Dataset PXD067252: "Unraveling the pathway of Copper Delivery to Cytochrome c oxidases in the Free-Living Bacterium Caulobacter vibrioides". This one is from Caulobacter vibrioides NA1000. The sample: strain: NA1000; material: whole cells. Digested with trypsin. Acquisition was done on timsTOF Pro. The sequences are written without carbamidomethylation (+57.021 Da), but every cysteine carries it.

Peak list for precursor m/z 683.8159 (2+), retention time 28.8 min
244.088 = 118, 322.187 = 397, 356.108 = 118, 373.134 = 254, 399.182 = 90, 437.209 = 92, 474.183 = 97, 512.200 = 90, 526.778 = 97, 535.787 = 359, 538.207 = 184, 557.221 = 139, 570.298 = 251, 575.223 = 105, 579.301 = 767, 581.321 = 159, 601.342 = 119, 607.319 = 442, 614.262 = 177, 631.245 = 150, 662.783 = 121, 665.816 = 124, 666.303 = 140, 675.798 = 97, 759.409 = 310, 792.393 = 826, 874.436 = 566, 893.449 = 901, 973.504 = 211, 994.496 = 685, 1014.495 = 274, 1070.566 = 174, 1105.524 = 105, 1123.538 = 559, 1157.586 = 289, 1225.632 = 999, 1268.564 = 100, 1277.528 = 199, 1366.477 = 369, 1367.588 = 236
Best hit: NEETTGQVADFR - firm
Formula: C56H87N17O23
Backbone bonds with an ion: 7 of 11
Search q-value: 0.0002
From protein: 4-hydroxyphenylpyruvate dioxygenase (CCNA_02616, A0A0H3CB33)
Precursor neutral mass: 1365.617 Da
Labelled peaks:
- b2, 244.088
- y2, 322.187
- b3-17, 356.108
- b3, 373.134
- y3, 437.209
- b4, 474.183
- b5-18, 557.221
- b5, 575.223
- y5, 607.319
- y7, 792.393
- y8, 893.449
- y9, 994.496
- y10-18, 1105.524
- y10, 1123.538